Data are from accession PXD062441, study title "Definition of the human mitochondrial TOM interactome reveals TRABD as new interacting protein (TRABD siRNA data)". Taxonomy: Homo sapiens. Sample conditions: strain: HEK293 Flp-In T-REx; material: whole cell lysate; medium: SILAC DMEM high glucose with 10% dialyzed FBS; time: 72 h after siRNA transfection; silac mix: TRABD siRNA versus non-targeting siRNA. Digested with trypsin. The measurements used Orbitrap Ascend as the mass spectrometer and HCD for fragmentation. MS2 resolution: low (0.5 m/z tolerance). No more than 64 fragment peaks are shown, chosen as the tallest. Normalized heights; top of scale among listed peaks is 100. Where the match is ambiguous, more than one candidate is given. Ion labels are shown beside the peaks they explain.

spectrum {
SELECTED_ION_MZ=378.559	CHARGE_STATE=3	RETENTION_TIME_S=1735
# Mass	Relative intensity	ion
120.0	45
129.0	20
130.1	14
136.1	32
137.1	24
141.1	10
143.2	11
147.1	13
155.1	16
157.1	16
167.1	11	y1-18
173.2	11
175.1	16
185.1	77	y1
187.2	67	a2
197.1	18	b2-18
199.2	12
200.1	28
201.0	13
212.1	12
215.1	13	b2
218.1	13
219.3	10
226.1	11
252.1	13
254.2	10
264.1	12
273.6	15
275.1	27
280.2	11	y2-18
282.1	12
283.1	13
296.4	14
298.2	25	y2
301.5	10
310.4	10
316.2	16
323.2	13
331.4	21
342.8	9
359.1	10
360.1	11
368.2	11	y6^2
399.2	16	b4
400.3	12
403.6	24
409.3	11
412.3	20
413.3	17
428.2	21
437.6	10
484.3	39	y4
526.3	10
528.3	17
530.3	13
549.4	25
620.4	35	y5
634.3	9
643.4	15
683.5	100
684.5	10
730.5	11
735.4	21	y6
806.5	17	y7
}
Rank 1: TLLADK(+8)GEIR(+10)
Certainty: very strong, 99%
Not ruled out: -
Elemental formula: C36[13C]12H86N8[15N]6O16
Intensity explained: 29%
Backbone bonds with an ion: 7 of 9
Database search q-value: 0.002